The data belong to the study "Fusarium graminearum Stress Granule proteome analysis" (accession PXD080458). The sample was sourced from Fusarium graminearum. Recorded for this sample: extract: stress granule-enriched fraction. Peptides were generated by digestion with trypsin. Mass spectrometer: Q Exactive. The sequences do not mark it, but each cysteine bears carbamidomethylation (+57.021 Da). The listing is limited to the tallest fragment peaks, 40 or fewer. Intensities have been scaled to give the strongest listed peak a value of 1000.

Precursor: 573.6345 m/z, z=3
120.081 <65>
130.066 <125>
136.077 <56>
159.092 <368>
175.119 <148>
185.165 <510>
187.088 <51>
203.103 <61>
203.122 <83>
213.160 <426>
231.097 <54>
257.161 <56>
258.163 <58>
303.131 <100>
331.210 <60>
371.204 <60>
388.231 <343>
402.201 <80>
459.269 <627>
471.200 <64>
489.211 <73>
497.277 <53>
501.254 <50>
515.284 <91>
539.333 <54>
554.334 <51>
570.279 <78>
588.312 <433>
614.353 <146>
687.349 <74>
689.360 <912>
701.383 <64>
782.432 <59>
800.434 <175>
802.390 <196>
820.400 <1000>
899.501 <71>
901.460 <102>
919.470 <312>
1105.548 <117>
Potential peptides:
1. VLVSSGAWVMTEAGGVR - confident
Intensity explained: 84%
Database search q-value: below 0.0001
From protein: PPM-type phosphatase domain-containing protein (FUG_LOCUS472481, A0A4E9EHS7)
Protein's organism: Gibberella zeae
Observed mass: 1717.882 Da
Annotation:
m/z 175.119: y(1)
m/z 331.210: y(3)
m/z 388.231: y(4)
m/z 459.269: y(5)
m/z 588.312: y(6)
m/z 689.360: y(7)
m/z 820.400: y(8)
m/z 919.470: y(9)
m/z 1105.548: y(10)
m/z 213.160: b(2)
m/z 614.353: b(7)
m/z 800.434: b(8)
m/z 899.501: b(9)
m/z 257.161: y(2)-NH3
m/z 371.204: y(4)-NH3
m/z 802.390: y(8)-H2O
m/z 901.460: y(9)-H2O
m/z 185.165: a(2)
m/z 203.103: int(TE-CO)
m/z 231.097: int(TE)
m/z 303.131: int(SSGA)
m/z 159.092: imm. W